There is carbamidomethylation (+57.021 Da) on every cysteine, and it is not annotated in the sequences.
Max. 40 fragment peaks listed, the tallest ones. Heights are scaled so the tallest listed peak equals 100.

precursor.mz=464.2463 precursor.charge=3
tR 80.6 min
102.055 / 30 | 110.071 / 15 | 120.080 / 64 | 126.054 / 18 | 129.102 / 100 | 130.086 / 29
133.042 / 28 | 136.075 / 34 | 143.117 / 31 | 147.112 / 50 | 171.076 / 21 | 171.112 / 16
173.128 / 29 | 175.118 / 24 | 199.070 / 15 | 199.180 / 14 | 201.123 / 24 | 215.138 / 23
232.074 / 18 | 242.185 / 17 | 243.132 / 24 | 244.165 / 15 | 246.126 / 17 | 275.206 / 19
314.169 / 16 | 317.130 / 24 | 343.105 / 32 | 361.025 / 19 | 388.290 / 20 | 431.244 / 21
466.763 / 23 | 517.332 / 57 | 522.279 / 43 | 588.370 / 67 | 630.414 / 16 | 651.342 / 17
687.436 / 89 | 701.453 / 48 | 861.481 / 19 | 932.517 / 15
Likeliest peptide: ESLEACLAELKK (prob. 0.99)
Modified residues: only the fixed ones
Formula: C59H103N15O21S
Precursor mass error: -0.2 ppm
Explained intensity: 50%
Backbone bonds with an ion: 8 of 11
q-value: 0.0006
Annotated peaks: y1 = 147.112, y2 = 275.206, y3 = 388.290, y4 = 517.332, y5 = 588.370, y6 = 701.453, y7 = 861.481, y7^2+ = 431.244, y8 = 932.517, y8^2+ = 466.763, y1-H2O = 129.102, y1-NH3 = 130.086, y9-H2O^2+ = 522.279, b2-H2O = 199.070, a1 = 102.055, int LEA = 314.169, imm. C(cam) = 133.042

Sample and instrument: The proteins underwent trypsin digestion. Tandem mass spectra were obtained on Q Exactive Plus by means of HCD fragmentation.